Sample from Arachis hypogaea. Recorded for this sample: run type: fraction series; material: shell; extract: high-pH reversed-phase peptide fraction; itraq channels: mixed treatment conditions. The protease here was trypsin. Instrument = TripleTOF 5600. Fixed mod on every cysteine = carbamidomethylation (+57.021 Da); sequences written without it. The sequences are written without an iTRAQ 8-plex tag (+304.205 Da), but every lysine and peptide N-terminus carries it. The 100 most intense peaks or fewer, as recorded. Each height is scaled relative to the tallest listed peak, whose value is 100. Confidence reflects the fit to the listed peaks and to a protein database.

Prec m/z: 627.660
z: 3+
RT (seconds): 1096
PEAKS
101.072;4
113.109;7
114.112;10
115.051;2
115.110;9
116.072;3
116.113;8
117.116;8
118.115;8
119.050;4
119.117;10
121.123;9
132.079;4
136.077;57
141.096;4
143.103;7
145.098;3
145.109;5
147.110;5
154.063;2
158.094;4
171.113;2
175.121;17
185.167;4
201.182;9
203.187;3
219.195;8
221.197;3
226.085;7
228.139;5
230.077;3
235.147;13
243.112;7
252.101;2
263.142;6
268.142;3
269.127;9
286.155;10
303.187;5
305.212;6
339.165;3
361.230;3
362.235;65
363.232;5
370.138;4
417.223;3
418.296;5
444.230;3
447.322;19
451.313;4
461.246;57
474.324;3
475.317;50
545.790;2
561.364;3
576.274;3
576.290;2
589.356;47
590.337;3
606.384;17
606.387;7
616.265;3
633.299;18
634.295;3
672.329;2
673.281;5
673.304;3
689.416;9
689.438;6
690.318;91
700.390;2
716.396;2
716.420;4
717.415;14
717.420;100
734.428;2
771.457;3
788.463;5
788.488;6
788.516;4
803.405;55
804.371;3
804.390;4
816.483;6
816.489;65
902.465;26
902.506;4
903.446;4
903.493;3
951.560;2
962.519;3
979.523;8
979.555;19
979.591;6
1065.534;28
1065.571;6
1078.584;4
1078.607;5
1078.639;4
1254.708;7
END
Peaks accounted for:
* 175.121 = y1
* 461.246 = y4
* 576.274 = y5
* 633.299 = y6
* 690.318 = y7
* 803.405 = y8
* 902.465 = y9
* 1065.534 = y10
* 362.235 = b1
* 475.317 = b2
* 589.356 = b3
* 717.420 = b4
* 816.489 = b5
* 979.555 = b6
* 1078.607 = b7
* 158.094 = y1-NH3
* 286.155 = y2-NH3
* 616.265 = y6-NH3
* 673.281 = y7-NH3
* 700.390 = b4-NH3
* 962.519 = b6-NH3
* 447.322 = a2
* 561.364 = a3
* 951.560 = a6
* 115.051 = int. GG
* 171.113 = int. IG
* 230.077 = int. GGD
* 235.147 = int. VY-CO
* 263.142 = int. VY
* 101.072 = Q immonium
* 136.077 = Y immonium
* 305.212 = whole tag
* 113.109 = reporter
* 114.112 = reporter
* 115.110 = reporter
* 116.113 = reporter
* 117.116 = reporter
* 118.115 = reporter
* 119.117 = reporter
Shortlist:
* GINQVYVIGGDGTQR (very strong, 99%)
Monoisotopic mass: 1880.0059 Da; Intensity explained: 74%; Bond coverage: 12 of 14; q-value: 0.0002; From protein: ATP-dependent 6-phosphofructokinase (PFK, A0A445BU22); Position in protein: 179-193; Order not shown by the fragments: G12-Q14